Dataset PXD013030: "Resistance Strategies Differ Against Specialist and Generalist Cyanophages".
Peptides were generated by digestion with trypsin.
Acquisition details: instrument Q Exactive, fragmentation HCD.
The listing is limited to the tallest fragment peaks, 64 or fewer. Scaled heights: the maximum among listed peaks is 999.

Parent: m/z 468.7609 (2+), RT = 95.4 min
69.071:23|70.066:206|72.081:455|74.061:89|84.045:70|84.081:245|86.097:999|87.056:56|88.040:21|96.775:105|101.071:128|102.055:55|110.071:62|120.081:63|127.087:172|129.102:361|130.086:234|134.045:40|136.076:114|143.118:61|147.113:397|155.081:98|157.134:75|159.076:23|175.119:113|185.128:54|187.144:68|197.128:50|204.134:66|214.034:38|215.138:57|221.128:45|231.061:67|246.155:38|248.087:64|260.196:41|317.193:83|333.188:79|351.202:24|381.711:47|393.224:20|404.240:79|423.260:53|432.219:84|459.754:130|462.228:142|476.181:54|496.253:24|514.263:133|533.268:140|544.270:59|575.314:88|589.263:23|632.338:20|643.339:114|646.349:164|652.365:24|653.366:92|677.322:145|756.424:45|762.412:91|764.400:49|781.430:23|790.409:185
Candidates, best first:
1. ELRDYLK (80%)
Neutral mass: 935.507 Da
Marked peaks:
* 84.05 = imm(E-18)
* 84.08 = imm(K-17)
* 86.10 = imm(L/I)
* 88.04 = imm(D)
* 102.06 = a1
* 129.10 = y1-18
* 130.09 = y1-17
* 136.08 = imm(Y)
* 147.11 = y1
* 215.14 = a2
* 260.20 = y2
* 404.24 = y6^2
* 423.26 = y3
* 459.75 = prec-18^2
* 496.25 = b4-18
* 514.26 = b4
* 677.32 = b5
* 762.41 = a6
* 790.41 = b6